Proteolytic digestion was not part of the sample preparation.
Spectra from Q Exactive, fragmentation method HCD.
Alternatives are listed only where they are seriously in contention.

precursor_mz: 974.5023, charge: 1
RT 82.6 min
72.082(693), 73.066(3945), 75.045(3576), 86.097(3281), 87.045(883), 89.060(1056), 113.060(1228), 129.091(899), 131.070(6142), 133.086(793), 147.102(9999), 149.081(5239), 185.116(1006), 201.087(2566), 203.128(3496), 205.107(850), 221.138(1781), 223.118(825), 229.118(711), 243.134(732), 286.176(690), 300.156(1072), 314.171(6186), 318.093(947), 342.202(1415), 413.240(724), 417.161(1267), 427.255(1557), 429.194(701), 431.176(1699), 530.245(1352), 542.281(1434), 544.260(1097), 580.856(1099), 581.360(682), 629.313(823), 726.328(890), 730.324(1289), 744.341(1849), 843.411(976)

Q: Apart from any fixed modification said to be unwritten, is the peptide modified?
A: No modification to report.

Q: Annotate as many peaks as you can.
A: 201.09 b2 +AE | 314.17 b3 +I | 427.26 b4 +L | 542.28 b5 +D | 629.31 b6 +S | 744.34 b7 +D | 843.41 b8 +V | 530.25 y5-18 | 726.33 b7-18 | 286.18 a3 | 318.09 internal DSD | 342.20 internal ILD | 417.16 internal DSDV | 431.18 internal LDSD | 72.08 V immonium | 86.10 L/I immonium

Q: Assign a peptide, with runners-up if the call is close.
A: AEILDSDVL
Certainty: firm, 99%

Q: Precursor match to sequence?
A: With a calculated m/z of 974.5041, the error comes to -1.8 ppm.